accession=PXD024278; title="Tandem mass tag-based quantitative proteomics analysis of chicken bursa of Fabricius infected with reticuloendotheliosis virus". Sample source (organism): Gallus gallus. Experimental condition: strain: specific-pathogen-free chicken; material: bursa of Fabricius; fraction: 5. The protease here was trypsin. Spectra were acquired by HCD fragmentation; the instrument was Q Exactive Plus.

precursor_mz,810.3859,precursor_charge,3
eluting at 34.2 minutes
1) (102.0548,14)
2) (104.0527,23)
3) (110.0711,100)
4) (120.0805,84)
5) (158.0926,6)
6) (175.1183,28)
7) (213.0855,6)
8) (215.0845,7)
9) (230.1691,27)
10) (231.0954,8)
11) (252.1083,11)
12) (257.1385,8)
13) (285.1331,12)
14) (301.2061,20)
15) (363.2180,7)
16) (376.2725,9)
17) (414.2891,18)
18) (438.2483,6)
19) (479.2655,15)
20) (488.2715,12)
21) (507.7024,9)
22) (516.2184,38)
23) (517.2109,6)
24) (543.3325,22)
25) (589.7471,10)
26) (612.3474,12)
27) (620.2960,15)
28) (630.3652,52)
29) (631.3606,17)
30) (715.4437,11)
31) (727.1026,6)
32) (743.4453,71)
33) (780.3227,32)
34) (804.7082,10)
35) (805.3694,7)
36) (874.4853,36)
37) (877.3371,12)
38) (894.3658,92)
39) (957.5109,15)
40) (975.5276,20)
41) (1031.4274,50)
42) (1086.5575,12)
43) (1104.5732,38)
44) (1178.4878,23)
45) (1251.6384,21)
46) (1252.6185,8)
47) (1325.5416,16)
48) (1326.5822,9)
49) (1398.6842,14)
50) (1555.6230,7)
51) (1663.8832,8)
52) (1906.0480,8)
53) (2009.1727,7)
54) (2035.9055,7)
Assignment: [TMT6plex]-ALESLMTEFFHNC[Carbamidomethyl]TTNER
ID confidence: firm
Calculated monoisotopic mass: 2428.1354 Da
Intensity explained: 85%
Protein match: Exportin 6 (XPO6, A0A8V0Z5T8)
Location: 36-53
Species: Gallus gallus
Measured neutral mass: 2428.136 Da
Order not fixed by the main ion series: T14-E17
What each peak is: E immonium (102.0548), M immonium (104.0527), H immonium (110.0711), F immonium (120.0805), y1-NH3 (158.0926), y1 (175.1183), internal TE-H2O (213.0855), intact tag (230.1691), internal TE (231.0954), internal HN (252.1083), internal FH-CO (257.1385), internal FH (285.1331), b1 (301.2061), b2 (414.2891), y8-NH3 2+ (507.7024), y8 2+ (516.2184), b3 (543.3325), y9 2+ (589.7471), b4-H2O (612.3474), y5 (620.2960), b4 (630.3652), b5 (743.4453), y6 (780.3227), precursor-NH3 3+ (804.7082), b6 (874.4853), y7-NH3 (877.3371), y7 (894.3658), b7-H2O (957.5109), b7 (975.5276), y8 (1031.4274), b8-H2O (1086.5575), b8 (1104.5732), y9 (1178.4878), b9 (1251.6384), y10 (1325.5416)